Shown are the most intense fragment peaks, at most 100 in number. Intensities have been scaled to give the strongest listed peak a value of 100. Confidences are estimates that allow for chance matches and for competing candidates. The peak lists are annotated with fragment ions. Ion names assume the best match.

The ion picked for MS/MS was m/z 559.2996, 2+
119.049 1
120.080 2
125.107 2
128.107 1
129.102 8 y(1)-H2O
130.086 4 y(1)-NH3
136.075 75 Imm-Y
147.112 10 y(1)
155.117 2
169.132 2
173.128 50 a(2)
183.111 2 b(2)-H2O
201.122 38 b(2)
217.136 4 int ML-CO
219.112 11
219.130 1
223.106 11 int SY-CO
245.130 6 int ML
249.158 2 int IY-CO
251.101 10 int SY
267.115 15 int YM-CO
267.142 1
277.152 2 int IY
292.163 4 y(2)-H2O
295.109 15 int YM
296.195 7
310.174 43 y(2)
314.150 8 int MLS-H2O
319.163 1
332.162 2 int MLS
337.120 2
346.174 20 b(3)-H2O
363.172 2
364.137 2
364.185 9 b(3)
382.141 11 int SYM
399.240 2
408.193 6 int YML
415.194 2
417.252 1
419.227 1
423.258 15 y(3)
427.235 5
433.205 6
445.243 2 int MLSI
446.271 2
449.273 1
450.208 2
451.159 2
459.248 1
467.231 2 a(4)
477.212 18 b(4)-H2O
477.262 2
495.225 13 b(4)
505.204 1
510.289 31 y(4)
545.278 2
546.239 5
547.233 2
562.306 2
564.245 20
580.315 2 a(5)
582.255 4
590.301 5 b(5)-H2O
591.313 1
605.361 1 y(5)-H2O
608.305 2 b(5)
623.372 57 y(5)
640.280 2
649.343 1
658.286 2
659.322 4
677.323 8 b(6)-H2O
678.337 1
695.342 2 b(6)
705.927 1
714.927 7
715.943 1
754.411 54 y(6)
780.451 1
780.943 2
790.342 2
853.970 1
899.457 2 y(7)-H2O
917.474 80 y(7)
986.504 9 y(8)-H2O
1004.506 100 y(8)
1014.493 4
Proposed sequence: ISYMLSIYK
Assignment confidence: very high
Not ruled out: nothing close
Monoisotopic mass: 1116.5889 Da
Precursor mass error: -3.8 ppm
Matched intensity: 85%
From protein: Inositol 1,4,5-trisphosphate-gated calcium channel ITPR2 (ITPR2, Q14571)
Organism: Homo sapiens
Residues whose order the peaks leave open: none

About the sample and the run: Source species: Homo sapiens. Enzymatic digestion was performed using trypsin. Tandem mass spectra were obtained by HCD.